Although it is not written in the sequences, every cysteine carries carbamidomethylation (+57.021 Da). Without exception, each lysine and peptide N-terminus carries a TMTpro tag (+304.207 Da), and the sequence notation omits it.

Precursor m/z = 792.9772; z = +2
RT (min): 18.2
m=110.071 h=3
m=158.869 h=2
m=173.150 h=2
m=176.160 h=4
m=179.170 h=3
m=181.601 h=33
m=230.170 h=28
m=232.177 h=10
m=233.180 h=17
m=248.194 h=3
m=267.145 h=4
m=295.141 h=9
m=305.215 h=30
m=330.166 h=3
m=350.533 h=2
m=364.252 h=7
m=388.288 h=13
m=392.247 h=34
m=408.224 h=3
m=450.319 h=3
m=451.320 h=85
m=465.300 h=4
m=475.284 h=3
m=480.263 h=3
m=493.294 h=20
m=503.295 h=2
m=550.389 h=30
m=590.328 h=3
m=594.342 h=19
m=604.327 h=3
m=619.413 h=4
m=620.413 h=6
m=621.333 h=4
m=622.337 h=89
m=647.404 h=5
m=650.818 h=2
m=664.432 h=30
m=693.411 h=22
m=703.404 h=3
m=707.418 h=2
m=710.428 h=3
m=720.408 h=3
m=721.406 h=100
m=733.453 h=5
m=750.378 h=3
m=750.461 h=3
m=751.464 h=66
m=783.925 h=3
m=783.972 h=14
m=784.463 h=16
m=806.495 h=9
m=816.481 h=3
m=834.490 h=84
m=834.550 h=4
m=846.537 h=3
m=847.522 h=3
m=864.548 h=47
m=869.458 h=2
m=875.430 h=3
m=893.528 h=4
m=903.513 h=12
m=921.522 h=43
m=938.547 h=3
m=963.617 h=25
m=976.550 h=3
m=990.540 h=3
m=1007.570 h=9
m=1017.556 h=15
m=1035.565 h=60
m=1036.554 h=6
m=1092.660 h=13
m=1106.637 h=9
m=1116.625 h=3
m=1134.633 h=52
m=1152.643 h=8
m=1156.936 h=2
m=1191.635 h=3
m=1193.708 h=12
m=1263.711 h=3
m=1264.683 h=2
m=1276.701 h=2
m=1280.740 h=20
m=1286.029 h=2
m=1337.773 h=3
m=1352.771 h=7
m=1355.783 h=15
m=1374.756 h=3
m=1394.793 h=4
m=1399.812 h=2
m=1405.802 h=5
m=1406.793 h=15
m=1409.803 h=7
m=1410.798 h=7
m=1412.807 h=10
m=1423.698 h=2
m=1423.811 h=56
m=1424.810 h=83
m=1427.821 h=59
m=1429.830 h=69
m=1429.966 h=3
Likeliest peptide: STEVLSNVK
ID confidence: very high
Modifications: only the fixed ones | Elemental formula: C57[13C]14H123N13[15N]4O22 | Monoisotopic mass: 1583.9380 Da | Share of listed intensity explained: 62% | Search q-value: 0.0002 | Protein match: Eukaryotic peptide chain release factor subunit 1 (Etf1, Q8BWY3)
Ion assignments: 305.215 [whole tag], 330.166 [internal-TEV], 364.252 [a1], 392.247 [b1], 451.320 [y1], 465.300 [a2], 475.284 [b2-H2O], 493.294 [b2], 550.389 [y2], 594.342 [a3], 604.327 [b3-H2O], 622.337 [b3], 647.404 [y3-NH3], 664.432 [y3], 693.411 [a4], 721.406 [b4], 733.453 [y4-H2O], 751.464 [y4], 783.972 [precursor-H2O++], 784.463 [precursor-NH3++], 806.495 [a5], 816.481 [b5-H2O], 834.490 [b5], 846.537 [y5-H2O], 847.522 [y5-NH3], 864.548 [y5], 893.528 [a6], 903.513 [b6-H2O], 921.522 [b6], 963.617 [y6], 1007.570 [a7], 1017.556 [b7-H2O], 1035.565 [b7], 1092.660 [y7], 1106.637 [a8], 1116.625 [b8-H2O], 1134.633 [b8], 1193.708 [y8]

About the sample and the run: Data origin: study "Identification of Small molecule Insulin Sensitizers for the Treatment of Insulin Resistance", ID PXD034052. The sample under study is from Mus musculus. Recorded for this sample: multiplex: pooled TMTpro-16plex channels of mixed experimental conditions. Digestion enzyme: trypsin. Acquired on Orbitrap Eclipse with HCD.